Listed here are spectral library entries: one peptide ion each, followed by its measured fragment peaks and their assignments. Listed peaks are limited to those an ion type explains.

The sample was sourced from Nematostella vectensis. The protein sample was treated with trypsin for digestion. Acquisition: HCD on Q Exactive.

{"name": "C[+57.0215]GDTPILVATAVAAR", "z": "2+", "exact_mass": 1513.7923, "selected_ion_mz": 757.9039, "productMz": [133.043, 175.118, 218.059, 315.075, 317.195, 324.229, 333.086, 406.141, 416.122, 416.261, 434.132, 588.346, 626.261, 659.382, 871.534, 984.610, 1081.673], "height": [19, 11, 29, 4, 5, 5, 55, 13, 18, 4, 25, 13, 6, 48, 42, 5, 100], "ion": ["a1", "y1", "b2", "b3-H2O", "y3", "internal-PIL", "b3", "a4", "b4-H2O", "y4", "b4", "y6", "b6-H2O", "y7", "y9", "y10", "y11"]}
How sure: 99%

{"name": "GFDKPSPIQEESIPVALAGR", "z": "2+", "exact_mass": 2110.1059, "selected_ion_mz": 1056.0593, "productMz": [175.119, 177.103, 205.097, 232.141, 244.129, 268.165, 303.177, 320.124, 416.259, 428.211, 430.210, 448.218, 487.299, 527.268, 545.273, 614.293, 632.303, 683.419, 684.320, 740.413, 796.505, 832.450, 842.444, 883.535, 887.993, 896.501, 954.007, 954.514, 1012.578, 1047.063, 1047.556, 1099.550, 1141.611, 1269.673, 1410.689, 1411.656, 1428.692, 1479.811, 1566.852, 1663.901], "height": [8, 4, 9, 10, 42, 2, 15, 9, 9, 2, 8, 4, 11, 2, 3, 8, 16, 84, 2, 15, 8, 25, 10, 13, 8, 38, 8, 16, 11, 18, 29, 8, 20, 19, 2, 2, 24, 55, 13, 100], "ion": ["y1", "a2", "b2", "y2", "internal-DK", "internal-PVA", "y3", "b3", "y4", "internal-DKPS", "b4-H2O", "b4", "y5", "b5-H2O", "b5", "b6-H2O", "b6", "y7", "internal-PIQEES", "y14 2+", "y8", "y16 2+", "b8", "y9", "y17-NH3 2+", "y17 2+", "y18 2+", "y18 2+ isotope", "y10", "precursor-H2O 2+", "precursor-NH3 2+", "b10", "y11", "y12", "b13-H2O", "b13-NH3", "b13", "y14", "y15", "y16"]}
How sure: 99%